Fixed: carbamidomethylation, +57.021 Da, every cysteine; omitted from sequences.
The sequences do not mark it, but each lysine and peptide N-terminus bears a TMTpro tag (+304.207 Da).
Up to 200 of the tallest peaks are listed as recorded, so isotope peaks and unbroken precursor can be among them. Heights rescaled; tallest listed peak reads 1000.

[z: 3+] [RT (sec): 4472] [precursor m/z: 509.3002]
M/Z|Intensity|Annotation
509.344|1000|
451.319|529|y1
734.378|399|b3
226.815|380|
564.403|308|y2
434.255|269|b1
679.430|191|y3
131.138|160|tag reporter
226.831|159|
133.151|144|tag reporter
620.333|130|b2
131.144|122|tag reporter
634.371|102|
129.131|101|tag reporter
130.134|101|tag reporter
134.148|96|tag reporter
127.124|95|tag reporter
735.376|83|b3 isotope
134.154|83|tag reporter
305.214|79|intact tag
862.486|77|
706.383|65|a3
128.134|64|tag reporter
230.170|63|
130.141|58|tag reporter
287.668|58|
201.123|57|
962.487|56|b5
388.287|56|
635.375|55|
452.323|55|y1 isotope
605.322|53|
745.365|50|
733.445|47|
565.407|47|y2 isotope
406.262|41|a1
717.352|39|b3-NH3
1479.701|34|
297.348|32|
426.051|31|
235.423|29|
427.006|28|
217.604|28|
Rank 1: EWNIDLK
Confidence: 98%
Lower-ranked matches: none found
Elemental formula: C58[13C]14H114N12[15N]4O19
Calculated mass: 1524.8797 Da
Error: -0.6 ppm
Matched intensity: 59%
Bond coverage: 6 of 6
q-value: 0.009
Source protein: ATP-binding protein of ABC transporter (gldA, Q6MP43)
Location: 260-266
Species: Bdellovibrio bacteriovorus
Measured neutral mass: 1524.879 Da
Residues whose order the peaks leave open: none

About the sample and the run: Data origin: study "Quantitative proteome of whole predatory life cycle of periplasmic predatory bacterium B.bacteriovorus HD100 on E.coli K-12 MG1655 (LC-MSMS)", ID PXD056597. The sample originates from Bdellovibrio bacteriovorus HD100. Conditions of this sample: strain: HD100 and K-12 MG1655; material: cell pellet; genotype: wild type; medium: Ca/HEPES buffer. The proteins underwent trypsin digestion. These spectra were measured on Orbitrap Fusion Lumos.